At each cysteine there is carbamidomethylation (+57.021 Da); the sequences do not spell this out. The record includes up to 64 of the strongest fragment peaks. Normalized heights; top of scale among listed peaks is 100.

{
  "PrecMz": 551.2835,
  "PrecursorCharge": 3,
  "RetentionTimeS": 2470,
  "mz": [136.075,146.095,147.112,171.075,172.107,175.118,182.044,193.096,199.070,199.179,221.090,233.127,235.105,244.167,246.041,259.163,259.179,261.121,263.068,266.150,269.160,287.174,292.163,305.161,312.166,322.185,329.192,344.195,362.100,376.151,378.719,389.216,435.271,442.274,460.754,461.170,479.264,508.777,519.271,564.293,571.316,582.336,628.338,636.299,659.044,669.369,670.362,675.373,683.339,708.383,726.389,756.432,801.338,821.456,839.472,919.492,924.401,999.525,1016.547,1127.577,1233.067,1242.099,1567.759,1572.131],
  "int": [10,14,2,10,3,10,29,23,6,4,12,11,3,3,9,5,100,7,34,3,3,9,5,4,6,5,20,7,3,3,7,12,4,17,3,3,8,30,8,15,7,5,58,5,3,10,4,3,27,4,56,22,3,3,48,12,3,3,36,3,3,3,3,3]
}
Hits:
1. [+26.0157]-FIGYEPYKGEIPGR - good, 85%
PTMs: an acetaldehyde adduct on the N-terminus; Explained intensity: 62%; Backbone bonds with an ion: 10 of 13; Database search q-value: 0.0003; Neutral mass: 1650.829 Da
Peak labels:
- 136.075: Imm-Y
- 146.095: a(1)
- 175.118: y(1)
- 193.096: internal GY-CO
- 221.090: internal GY
- 233.127: internal PY-CO
- 259.179: a(2)
- 261.121: internal PY
- 269.160: b(2)-H2O
- 287.174: b(2)
- 292.163: internal YK
- 312.166: y(3)-NH3
- 329.192: y(3)
- 344.195: b(3)
- 378.719: y(7)²⁺
- 389.216: internal PYK
- 442.274: y(4)
- 508.777: y(9)²⁺
- 564.293: y(10)-H2O²⁺
- 571.316: y(5)
- 628.338: y(6)
- 636.299: b(5)
- 683.339: y(12)²⁺
- 756.432: y(7)
- 919.492: y(8)
- 999.525: y(9)-NH3
- 1016.547: y(9)
- 1127.577: y(10)-H2O

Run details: Organism(s): Flavobacterium johnsoniae UW101. Experimental condition: strain: UW101; material: soluble fraction; extract: SDS-PAGE gel bands, trypsin digest. Protease used: trypsin. Instrument | Orbitrap Fusion Lumos.